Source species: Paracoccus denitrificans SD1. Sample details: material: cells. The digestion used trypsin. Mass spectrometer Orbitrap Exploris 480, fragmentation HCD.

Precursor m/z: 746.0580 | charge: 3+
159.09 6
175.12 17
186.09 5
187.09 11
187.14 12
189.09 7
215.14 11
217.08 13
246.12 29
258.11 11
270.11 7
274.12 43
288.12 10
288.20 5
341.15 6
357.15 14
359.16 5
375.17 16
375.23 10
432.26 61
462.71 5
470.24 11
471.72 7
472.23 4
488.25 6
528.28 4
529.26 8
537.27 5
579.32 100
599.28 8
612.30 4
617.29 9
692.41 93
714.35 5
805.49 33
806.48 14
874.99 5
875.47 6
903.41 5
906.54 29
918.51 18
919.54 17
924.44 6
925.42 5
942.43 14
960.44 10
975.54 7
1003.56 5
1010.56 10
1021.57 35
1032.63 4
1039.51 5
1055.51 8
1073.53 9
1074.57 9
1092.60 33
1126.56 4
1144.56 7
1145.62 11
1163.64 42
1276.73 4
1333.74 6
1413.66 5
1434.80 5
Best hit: SWTLEGQTGIAADTLLFGSIR [99%]
Calculated monoisotopic mass: 2235.1535 Da | Share of listed intensity explained: 82% | Bond coverage: 18 of 20 | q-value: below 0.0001 | Protein match: Membrane protein involved in aromatic hydrocarbon degradation (Pden_0590, A1AZK8) | Location: 226-246 | Taxon: Paracoccus denitrificans
Ions assigned: y(1) 175.12; y(2) 288.20; y(3) 375.23; y(4) 432.26; y(5) 579.32; y(6) 692.41; y(7) 805.49; y(8) 906.54; y(9) 1021.57; y(10) 1092.60; y(11) 1163.64; y(12) 1276.73; y(13) 1333.74; y(14) 1434.80; b(2) 274.12; b(3) 375.17; b(4) 488.25; b(5) 617.29; b(9) 960.44; b(10) 1073.53; b(11) 1144.56; y(9)-H2O 1003.56; y(11)-H2O 1145.62; b(3)-H2O 357.15; b(4)-H2O 470.24; b(5)-H2O 599.28; b(9)-H2O 942.43; b(10)-H2O 1055.51; b(11)-H2O 1126.56; b(14)-H2O 1413.66; a(2) 246.12; internal GQ 186.09; internal TL-CO 187.14; internal DT-CO 189.09; internal TL 215.14; internal DT 217.08; internal AAD 258.11; internal ADT-H2O 270.11; internal ADT 288.12; internal AADT 359.16; Imm-W 159.09